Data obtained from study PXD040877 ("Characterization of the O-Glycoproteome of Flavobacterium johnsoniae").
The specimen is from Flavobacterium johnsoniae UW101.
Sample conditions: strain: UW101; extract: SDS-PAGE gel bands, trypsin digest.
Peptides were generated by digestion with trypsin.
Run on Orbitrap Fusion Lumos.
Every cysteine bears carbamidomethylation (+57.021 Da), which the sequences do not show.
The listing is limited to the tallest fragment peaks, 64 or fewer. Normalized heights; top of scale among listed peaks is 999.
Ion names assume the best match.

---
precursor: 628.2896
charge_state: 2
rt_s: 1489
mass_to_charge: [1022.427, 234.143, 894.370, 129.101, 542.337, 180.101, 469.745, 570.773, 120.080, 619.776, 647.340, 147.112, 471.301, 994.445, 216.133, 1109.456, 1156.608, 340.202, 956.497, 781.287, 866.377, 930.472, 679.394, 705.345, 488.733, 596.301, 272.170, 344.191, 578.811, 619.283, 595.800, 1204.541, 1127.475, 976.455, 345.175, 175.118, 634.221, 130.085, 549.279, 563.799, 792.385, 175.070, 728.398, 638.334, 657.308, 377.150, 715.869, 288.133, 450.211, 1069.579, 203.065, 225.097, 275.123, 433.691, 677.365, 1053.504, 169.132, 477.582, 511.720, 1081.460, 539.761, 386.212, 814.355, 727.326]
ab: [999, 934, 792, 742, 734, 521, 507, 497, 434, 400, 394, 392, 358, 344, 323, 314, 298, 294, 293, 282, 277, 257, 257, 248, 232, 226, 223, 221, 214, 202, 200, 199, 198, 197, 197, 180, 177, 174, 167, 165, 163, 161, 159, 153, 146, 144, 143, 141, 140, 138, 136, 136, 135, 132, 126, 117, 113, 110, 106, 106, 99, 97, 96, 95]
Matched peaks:
* 147.112 = y_1 +K
* 234.143 = y_2 +S
* 469.745 = y_7(2+)
* 1053.504 = y_8 +D
* 570.773 = y_9(2+) +S
* 203.065 = b_2 +DS
* 634.221 = b_5 +DCR
* 781.287 = b_6 +F
* 894.370 = b_7 +L
* 1022.427 = b_8 +Q
* 511.720 = b_8(2+)
* 1109.456 = b_9 +S
* 129.101 = y_1-18
* 130.085 = y_1-17
* 216.133 = y_2-18
* 344.191 = y_3-18
* 345.175 = y_3-17
* 175.070 = a_2
* 866.377 = a_7
* 1081.460 = a_9
* 619.283 = precursor-18(2+)
* 619.776 = precursor-17(2+)
* 120.080 = immonium F
Candidate: DSDCRFLQSK
Confidence: almost certain, 99%
Elemental formula: C51H82N16O19S; Precursor error: -1.3 ppm; Share of listed intensity explained: 49%; Backbone bonds with an ion: 8 of 9; Neutral mass: 1254.565 Da; Order not fixed by the main ion series: C4-R5